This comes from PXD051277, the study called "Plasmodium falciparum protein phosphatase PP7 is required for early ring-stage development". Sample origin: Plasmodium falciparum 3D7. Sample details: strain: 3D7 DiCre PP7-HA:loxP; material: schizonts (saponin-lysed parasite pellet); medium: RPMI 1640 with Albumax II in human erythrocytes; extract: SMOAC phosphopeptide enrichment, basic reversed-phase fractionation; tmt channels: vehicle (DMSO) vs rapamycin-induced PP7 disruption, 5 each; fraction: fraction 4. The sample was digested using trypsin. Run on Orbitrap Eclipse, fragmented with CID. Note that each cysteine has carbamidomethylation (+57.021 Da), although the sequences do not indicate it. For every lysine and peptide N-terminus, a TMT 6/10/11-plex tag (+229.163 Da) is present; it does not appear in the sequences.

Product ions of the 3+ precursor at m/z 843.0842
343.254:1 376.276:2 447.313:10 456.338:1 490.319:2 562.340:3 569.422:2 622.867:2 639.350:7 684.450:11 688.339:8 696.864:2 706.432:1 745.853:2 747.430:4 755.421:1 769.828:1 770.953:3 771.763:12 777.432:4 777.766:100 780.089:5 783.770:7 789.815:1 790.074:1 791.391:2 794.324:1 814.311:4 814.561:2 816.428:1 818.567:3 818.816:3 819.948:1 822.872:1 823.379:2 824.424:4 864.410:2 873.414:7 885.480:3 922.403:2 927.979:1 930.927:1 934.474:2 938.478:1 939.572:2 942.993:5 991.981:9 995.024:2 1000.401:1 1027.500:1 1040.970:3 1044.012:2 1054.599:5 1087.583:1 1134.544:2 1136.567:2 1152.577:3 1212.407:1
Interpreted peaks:
  376.276 y1
  447.313 y2
  562.340 y3
  688.339 y7++
  745.853 y8++
  922.403 y11++
  343.254 b1
  456.338 b2
  569.422 b3
  684.450 b4
  1152.577 b8
  755.421 b9++
  819.948 b10++
  1040.970 b13++
  791.391 y5-H3PO4
  1000.401 y6-H2O
  639.350 y7-H3PO4++
  696.864 y8-H3PO4++
  873.414 y11-H3PO4++
  930.927 y12-H3PO4++
  1044.012 y14-H3PO4++
  939.572 b7-H3PO4
  1054.599 b8-H3PO4
  706.432 b9-H3PO4++
  770.953 b10-H3PO4++
  934.474 b12-H3PO4++
  991.981 b13-H3PO4++
  1027.500 b14-H3PO4++
Interpretation: IILDS(+79.97)VSDKECS(+79.97)DAK - 60%; alternatively IILDSVS(+79.97)DKECS(+79.97)DAK - 35%
Same sequence; the site is what is uncertain.
Source protein: DNA mismatch repair protein (PF3D7_0505500, Q8I447)